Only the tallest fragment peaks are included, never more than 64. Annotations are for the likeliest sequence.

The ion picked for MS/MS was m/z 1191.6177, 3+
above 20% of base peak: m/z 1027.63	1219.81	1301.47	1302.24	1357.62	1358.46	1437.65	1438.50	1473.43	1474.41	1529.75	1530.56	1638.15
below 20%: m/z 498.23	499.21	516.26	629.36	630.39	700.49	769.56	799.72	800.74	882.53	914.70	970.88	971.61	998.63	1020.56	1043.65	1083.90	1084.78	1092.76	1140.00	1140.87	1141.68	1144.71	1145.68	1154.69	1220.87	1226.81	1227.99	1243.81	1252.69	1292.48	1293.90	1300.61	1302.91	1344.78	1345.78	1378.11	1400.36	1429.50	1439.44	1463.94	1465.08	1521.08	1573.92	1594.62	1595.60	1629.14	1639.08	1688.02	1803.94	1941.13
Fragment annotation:
799.72 y7+
914.70 y8+ +D
1043.65 y9+ +E
1144.71 y10+ +T
1243.81 y11+ +V
1344.78 y12+ +T
1688.02 y15+ +DEV
970.88 y17++ +HD
1083.90 y19++ +IL
1300.61 y23++
1357.62 y24++ +I
1437.65 y25++ +C[Carbamidomethyl]
1529.75 y27++ +LA
516.26 b5+
629.36 b6+ +L
700.49 b7+ +A
1226.81 y11-NH3+
1463.94 y26-H2O++
498.23 b5-H2O+
499.21 b5-H2O+ 13C
630.39 b6+ 13C
1145.68 y10+ 13C
1227.99 y11-NH3+ 13C
1345.78 y12+ 13C
Top candidate: [Acetyl]-ASVSELAC[Carbamidomethyl]IYSALILHDDEVTVTEDKINALIK [very strong, 99%]
Modifications: acetylation on the N-terminus and carbamidomethylation on C8 | Chemical formula: C157H258N38O54S | Mass error: -0.5 ppm | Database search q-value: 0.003 | Source protein: Large ribosomal subunit protein P1 (RPLP1, P18660) | Protein's organism: Gallus gallus | Precursor neutral mass: 3571.831 Da

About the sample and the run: The analysed material came from Gallus gallus. The digest was prepared with trypsin. What were the spectra measured on? LTQ Orbitrap Velos. MS2 resolution: low (0.5 m/z tolerance).